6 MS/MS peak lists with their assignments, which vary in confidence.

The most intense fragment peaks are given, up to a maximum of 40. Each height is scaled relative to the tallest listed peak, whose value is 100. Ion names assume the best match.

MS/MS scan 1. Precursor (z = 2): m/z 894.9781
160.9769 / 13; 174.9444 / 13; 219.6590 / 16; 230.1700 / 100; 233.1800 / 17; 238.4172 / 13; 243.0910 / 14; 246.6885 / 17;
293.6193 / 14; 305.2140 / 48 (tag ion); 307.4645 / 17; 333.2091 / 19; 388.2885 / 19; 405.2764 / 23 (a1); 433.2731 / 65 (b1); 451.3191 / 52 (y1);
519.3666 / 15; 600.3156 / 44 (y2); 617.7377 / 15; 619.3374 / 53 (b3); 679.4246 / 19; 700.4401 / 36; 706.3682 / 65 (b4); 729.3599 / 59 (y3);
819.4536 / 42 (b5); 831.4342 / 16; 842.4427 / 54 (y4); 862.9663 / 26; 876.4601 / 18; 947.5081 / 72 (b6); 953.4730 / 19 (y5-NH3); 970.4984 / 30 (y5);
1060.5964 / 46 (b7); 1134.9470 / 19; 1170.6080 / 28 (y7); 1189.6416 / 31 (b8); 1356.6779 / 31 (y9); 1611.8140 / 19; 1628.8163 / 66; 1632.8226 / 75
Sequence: [+304.2071]-QGESIQLEC[+45.9877]K[+304.2071]
Posterior probability: 0.90

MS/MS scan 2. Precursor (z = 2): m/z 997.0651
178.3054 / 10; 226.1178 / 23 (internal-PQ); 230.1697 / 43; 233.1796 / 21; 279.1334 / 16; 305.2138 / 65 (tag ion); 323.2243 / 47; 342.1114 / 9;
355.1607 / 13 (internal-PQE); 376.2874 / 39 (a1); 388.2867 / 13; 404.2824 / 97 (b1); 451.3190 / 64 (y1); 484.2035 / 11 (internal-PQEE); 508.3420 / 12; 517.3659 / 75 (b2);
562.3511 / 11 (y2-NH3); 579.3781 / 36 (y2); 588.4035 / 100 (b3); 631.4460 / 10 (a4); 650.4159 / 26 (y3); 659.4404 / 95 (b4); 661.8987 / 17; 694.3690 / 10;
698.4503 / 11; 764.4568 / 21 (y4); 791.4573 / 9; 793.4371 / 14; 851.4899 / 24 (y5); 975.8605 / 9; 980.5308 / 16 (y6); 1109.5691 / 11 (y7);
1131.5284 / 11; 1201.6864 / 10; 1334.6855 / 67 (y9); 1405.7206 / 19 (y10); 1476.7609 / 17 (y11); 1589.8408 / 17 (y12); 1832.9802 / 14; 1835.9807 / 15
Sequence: (tmtpro)-VLAAPQEESNAQK(tmtpro)
Posterior probability: 0.99
Modified residues: a TMTpro tag on the N-terminus and a TMTpro tag on K13
Residues the ladder does not order: P5-Q6

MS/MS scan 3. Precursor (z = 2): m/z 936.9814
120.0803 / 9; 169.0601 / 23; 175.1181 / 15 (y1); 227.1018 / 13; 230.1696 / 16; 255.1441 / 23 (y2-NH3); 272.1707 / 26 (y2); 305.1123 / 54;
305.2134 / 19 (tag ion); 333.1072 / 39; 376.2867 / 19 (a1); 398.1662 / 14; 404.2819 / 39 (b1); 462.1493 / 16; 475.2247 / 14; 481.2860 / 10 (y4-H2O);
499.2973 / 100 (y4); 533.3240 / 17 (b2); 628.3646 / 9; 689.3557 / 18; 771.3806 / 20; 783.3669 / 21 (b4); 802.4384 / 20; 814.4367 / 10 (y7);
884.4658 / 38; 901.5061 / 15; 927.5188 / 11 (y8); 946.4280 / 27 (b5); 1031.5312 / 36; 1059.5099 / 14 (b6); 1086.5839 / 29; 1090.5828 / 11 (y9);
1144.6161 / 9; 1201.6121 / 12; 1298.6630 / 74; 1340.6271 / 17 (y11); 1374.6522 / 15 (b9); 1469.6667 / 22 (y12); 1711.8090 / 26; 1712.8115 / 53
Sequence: [+304.2071]-VEC[+45.9877]TYISIDQVPR
Posterior probability: 0.90

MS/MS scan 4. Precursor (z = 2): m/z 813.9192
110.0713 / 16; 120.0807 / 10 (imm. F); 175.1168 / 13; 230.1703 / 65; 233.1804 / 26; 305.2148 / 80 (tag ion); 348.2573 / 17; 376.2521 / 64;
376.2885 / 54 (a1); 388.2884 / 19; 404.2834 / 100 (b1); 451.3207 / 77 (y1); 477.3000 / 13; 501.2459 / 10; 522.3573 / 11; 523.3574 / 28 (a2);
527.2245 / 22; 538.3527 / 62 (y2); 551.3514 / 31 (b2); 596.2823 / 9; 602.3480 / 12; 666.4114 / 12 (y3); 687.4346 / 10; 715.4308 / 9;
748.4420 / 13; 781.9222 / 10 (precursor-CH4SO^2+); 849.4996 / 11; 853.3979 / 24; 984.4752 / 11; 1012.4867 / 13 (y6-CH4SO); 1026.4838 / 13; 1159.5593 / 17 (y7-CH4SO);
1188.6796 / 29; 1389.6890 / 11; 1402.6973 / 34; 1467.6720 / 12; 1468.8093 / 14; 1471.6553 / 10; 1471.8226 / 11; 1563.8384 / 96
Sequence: [+304.2071]-VFM[+15.9949]NC[+45.9877]QSK[+304.2071]
Posterior probability: 0.90

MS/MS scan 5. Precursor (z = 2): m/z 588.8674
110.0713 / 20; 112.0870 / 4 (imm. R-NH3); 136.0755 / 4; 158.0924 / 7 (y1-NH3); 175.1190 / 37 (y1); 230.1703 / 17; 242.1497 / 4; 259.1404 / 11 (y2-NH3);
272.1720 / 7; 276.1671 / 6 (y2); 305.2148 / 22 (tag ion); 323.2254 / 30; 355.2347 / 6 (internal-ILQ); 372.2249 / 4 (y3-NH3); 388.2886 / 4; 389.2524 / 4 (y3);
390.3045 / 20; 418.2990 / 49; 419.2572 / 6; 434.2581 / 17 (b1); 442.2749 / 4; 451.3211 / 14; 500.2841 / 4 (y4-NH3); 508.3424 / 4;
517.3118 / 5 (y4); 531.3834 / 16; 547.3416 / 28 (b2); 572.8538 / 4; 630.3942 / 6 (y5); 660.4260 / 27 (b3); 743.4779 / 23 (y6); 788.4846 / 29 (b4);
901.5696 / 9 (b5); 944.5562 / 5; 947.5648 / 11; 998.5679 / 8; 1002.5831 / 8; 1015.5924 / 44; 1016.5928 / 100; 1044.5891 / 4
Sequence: (tmtpro)-EILQITR
Posterior probability: 0.65
Next best: (tmtpro)-ELIQLTR, probability 0.30; (tmtpro)-EILQLTR, probability 0.05
The I/L forms fit the peaks equally well.

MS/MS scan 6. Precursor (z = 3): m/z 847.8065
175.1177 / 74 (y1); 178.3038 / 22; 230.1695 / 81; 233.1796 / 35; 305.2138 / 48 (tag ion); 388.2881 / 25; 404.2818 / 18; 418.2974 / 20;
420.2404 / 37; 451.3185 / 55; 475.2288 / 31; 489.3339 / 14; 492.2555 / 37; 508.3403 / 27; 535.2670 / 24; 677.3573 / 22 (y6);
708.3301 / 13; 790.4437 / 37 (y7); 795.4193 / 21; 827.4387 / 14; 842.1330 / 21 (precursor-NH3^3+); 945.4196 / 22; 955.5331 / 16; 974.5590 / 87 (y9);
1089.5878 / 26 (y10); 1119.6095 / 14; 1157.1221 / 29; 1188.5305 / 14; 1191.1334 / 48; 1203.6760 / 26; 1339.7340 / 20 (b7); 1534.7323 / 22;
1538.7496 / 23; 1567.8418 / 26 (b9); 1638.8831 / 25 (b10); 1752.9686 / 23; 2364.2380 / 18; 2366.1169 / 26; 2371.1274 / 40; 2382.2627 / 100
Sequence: (tmtpro)-GSAEEEK(tmtpro)IDAILSSSQIR
Posterior probability: 0.90
Modified residues: a TMTpro tag on the N-terminus and a TMTpro tag on K7
Residues the ladder does not order: G1-K7, S13-I17

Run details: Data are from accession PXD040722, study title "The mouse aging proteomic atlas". The sample was obtained from Mus musculus. For digestion, trypsin was used. Data were collected on Orbitrap Fusion Lumos.